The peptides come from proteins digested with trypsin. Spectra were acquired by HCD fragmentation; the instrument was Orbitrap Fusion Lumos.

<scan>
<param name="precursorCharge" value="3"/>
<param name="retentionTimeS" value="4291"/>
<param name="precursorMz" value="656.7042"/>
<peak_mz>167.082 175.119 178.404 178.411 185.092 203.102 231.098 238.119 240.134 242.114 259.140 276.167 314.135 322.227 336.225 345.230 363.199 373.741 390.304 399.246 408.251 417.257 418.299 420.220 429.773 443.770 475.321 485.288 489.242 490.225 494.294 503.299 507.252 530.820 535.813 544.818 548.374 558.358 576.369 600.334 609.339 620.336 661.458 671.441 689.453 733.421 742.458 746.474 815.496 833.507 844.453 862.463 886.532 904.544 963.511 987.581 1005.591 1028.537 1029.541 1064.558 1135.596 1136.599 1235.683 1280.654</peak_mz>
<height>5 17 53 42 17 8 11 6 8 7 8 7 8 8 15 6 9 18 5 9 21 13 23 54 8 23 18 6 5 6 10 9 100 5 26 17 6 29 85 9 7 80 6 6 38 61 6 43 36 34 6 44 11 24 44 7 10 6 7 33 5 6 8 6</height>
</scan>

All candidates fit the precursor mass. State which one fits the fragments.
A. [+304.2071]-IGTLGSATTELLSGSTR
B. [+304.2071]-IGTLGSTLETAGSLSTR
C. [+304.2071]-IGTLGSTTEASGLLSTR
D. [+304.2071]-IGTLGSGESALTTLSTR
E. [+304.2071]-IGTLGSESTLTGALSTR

Answer: A

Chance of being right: 99%
Peak identities:
175.119: y1
276.167: y2
363.199: y3
420.220: y4
507.252: y5
620.336: y6
733.421: y7
862.463: y8
963.511: y9
1064.558: y10
1135.596: y11
418.299: b1
475.321: b2
576.369: b3
689.453: b4
746.474: b5
833.507: b6
904.544: b7
1005.591: b8
1235.683: b10
259.140: y2-NH3
489.242: y5-H2O
490.225: y5-NH3
844.453: y8-H2O
558.358: b3-H2O
671.441: b4-H2O
815.496: b6-H2O
886.532: b7-H2O
987.581: b8-H2O
390.304: a1
548.374: a3
661.458: a4
185.092: int. TT-H2O
203.102: int. TT
231.098: int. TE
1136.599: y11 isotope